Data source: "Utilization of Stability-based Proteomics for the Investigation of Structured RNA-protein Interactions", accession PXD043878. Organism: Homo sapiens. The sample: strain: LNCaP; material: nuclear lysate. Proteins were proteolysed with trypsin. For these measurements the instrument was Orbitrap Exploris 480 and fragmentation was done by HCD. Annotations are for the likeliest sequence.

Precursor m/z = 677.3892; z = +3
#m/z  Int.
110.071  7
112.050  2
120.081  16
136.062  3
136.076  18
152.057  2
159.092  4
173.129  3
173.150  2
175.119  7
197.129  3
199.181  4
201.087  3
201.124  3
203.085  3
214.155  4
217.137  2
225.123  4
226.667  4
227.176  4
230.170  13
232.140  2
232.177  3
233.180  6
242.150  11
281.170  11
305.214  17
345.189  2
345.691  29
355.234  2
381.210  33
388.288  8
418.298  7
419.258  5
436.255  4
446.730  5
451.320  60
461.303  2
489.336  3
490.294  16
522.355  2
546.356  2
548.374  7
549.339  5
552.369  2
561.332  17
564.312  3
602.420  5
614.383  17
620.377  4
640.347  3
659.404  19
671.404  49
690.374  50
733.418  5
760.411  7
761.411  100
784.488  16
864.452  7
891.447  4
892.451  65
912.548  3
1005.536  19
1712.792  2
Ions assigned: 451.320 is y1 +K[+304.2071]; 614.383 is y2 +Y; 671.404 is y3 +G; 784.488 is y4 +L; 912.548 is y5 +Q; 419.258 is b1 +[+304.2071]-N; 490.294 is b2 +A; 561.332 is b3 +A; 690.374 is b4 +E; 761.411 is b5 +A; 892.451 is b6 +M; 1005.536 is b7 +L; 733.418 is a5; 864.452 is a6; 199.181 is internal-LL-CO; 201.087 is internal-AE; 203.085 is internal-AM; 214.155 is internal-LQ-CO; 227.176 is internal-LL; 242.150 is internal-LQ; 355.234 is internal-LLQ; 136.076 is immonium Y; 305.214 is intact tag
First choice: [+304.2071]-NAAEAMLLQLGYK[+304.2071] - 0.99
Modifications: a TMTpro tag on the N-terminus and a TMTpro tag on K13
Chemical formula: C79[13C]14H154N18[15N]4O25S
Monoisotopic mass: 2029.1527 Da
Precursor error: -3.4 ppm
Intensity explained: 66%
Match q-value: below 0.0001
From protein: Double-stranded RNA-binding protein Staufen homolog 2 (STAU2, Q9NUL3)
Species: Homo sapiens
Measured neutral mass: 2029.146 Da